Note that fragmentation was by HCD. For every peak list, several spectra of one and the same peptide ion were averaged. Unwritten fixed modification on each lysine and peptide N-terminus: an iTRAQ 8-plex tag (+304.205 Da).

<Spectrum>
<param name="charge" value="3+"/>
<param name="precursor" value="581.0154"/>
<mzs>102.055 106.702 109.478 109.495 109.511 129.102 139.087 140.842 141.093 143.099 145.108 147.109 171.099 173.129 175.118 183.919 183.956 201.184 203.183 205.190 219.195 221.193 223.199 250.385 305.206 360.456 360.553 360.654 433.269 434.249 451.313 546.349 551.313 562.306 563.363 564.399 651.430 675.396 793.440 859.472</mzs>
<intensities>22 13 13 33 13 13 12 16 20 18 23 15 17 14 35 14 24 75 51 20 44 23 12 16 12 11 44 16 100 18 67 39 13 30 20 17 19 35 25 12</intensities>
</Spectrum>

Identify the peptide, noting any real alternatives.
QLETTNVSLK
Estimated confidence: 0.99
Next best: none

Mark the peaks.
102.055,E immonium
305.206,intact tag
433.269,b(1)
451.313,y(1)
546.349,b(2)
564.399,y(2)
651.430,y(3)
675.396,b(3)
859.472,b(5)-H2O